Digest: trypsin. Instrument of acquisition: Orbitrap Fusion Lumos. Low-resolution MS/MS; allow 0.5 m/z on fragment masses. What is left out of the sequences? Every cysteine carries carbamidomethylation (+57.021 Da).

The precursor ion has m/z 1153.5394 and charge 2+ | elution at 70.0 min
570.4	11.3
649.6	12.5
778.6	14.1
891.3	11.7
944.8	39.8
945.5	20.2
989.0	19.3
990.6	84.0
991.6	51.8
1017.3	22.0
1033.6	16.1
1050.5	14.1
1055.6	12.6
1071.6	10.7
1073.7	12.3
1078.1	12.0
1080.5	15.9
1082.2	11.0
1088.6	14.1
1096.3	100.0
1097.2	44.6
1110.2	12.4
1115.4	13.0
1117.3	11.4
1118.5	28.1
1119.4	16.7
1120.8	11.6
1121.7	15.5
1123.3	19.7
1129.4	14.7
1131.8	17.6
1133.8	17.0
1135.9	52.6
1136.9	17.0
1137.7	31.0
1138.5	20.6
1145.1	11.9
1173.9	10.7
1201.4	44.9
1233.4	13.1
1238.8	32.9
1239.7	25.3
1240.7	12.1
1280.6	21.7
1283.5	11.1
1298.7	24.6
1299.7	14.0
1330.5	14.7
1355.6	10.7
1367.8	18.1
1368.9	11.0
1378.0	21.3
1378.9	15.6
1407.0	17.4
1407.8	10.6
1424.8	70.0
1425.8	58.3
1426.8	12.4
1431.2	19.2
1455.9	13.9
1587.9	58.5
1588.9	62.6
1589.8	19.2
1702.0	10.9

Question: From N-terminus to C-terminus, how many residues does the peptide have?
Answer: Length: 21 residues.

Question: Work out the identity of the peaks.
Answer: {"y5": 649.6, "y6": 778.6, "y8": 990.6, "y9": 1137.7, "y10": 1238.8, "y11": 1367.8, "y12": 1424.8, "y13": 1587.9, "y18^2": 1017.3, "y20^2": 1096.3, "b11-18": 1050.5, "y8 M+1": 991.6, "y9 M+1": 1138.5, "y10 M+1": 1239.7, "y11 M+1": 1368.9, "y12 M+1": 1425.8, "y13 M+1": 1588.9}

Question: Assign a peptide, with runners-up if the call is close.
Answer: DGTGGMSIYGETFPDENFKLK 0.99

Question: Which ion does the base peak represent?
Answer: The signal at m/z 1096.3 is annotated y20^2: the last 20 residues (GTGGMSIYGETFPDENFKLK), charge 2+.